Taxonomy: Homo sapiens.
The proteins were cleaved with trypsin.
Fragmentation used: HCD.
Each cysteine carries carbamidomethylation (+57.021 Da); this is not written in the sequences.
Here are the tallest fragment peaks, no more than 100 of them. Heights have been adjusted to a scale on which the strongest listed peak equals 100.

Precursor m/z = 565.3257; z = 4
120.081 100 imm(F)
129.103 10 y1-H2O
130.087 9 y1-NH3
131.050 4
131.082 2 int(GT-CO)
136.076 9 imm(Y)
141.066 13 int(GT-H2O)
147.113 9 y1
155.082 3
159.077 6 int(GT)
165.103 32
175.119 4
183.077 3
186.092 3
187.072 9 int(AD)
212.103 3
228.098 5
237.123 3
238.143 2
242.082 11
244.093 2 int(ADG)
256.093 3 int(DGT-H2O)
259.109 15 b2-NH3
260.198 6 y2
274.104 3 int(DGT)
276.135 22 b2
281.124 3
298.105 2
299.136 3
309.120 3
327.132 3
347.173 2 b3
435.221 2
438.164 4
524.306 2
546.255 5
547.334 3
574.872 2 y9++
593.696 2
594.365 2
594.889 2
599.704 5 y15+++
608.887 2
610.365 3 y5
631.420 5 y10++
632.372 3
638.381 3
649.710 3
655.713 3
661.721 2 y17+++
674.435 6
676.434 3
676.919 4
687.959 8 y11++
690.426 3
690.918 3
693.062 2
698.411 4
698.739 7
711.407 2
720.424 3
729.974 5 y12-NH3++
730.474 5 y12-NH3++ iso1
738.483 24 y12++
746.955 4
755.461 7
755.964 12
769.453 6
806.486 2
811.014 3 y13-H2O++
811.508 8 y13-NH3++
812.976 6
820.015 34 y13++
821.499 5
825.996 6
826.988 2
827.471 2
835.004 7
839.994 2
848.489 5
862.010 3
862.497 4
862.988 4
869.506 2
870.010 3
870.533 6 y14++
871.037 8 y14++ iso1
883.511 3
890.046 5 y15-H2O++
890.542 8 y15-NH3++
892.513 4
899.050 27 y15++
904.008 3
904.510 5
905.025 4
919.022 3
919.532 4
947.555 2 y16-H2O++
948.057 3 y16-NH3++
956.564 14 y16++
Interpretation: FQADGTYTLIIRLRHNVIK
Match probability: 0.99
Modified residues: none | Formula: C103H168N30O27 | Theoretical neutral mass: 2257.2695 Da | Error: +1.8 ppm | Share of listed intensity explained: 60% | Backbone bonds with an ion: 12 of 18 | Source protein: 26S proteasome non-ATPase regulatory subunit 3 (PSMD3, O43242) | Protein positions: 386-404 | Protein's organism: Homo sapiens | Stretches of unproven order: F1-Q2, I11-R14, H15-V17